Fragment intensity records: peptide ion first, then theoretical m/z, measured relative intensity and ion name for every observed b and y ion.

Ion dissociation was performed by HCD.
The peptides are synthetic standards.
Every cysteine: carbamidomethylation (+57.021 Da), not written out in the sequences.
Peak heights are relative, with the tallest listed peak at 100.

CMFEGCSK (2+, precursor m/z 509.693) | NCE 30
147.113 5 y1
234.145 8 y2
292.078 21 b2
364.158 2 y6^2+
394.175 5 y3
429.678 1 y7^2+
439.147 8 b3
451.197 31 y4
568.189 1 b4
580.240 28 y5
727.308 100 y6
858.348 16 y7

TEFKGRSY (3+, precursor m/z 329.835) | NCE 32
182.081 5 y1
269.113 8 y2
305.669 9 y5^2+
379.203 6 y6^2+
403.711 1 b7^2+
425.214 4 y3
443.725 1 y7^2+
482.236 100 y4
610.331 47 y5
757.399 3 y6

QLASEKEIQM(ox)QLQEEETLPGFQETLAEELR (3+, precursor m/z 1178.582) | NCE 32
175.119 8 y1
242.150 10 b2
288.203 5 y2
313.187 5 b3
617.325 4 y5
695.354 29 y12^2+
708.364 4 b12^2+
730.409 3 y6
772.393 4 b13^2+
831.457 6 y7
836.914 7 b14^2+
899.483 8 b8
960.500 9 y8
1027.542 5 b9
1088.558 8 y9
1292.648 8 y11
1302.636 5 b11
1389.701 100 y12
1415.720 6 b12
1502.785 6 y13

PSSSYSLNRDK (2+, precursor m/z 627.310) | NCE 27
147.113 22 y1
185.092 53 b2
262.140 11 y2
272.124 23 b3
359.156 22 b4
532.284 13 y4
535.267 84 y9^2+
554.257 45 b10^2+
578.783 100 y10^2+
645.368 22 y5
732.400 93 y6
895.463 55 y7
982.495 46 y8
1069.527 83 y9
1107.506 22 b10
1156.559 60 y10

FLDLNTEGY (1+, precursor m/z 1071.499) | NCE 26
182.081 3 y1
239.103 3 y2
261.160 17 b2
368.145 13 y3
376.187 100 b3
469.193 15 y4
489.271 31 b4
583.236 43 y5
603.314 60 b5
696.320 17 y6
704.361 55 b6
811.347 8 y7
833.404 43 b7
890.425 17 b8
924.431 1 y8

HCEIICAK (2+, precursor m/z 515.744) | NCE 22
147.113 20 y1
218.150 15 y2
298.097 56 b2
378.181 18 y3
407.173 3 b6^2+
427.139 11 b3
447.215 25 y7^2+
491.265 12 y4
540.224 14 b4
604.349 15 y5
653.308 18 b5
733.391 68 y6
813.338 15 b6
884.375 21 b7
893.422 100 y7

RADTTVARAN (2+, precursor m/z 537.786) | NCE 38
133.061 39 y1
204.098 17 y2
343.172 100 b3
436.241 93 b8^2+
471.759 23 b9^2+
545.268 13 b5
631.352 10 y6
644.336 39 b6
715.373 56 b7
732.400 62 y7
847.427 13 y8
918.464 26 y9

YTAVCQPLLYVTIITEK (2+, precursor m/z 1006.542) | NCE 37
147.113 33 y1
265.118 88 b2
276.155 31 y2
336.155 100 b3
377.203 100 y3
435.224 16 b4
490.287 92 y4
603.371 40 y5
704.419 93 y6
723.313 7 b6
803.487 48 y7
966.551 44 y8
1079.635 23 y9
1192.719 7 y10
1289.771 76 y11
1577.861 6 y13

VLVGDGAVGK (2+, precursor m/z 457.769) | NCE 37
147.113 20 y1
204.134 69 y2
213.160 100 b2
303.203 69 y3
312.228 2 b3
374.240 11 y4
431.261 41 y5
546.288 15 y6
603.310 91 y7
612.335 2 b7
702.378 84 y8
815.462 12 y9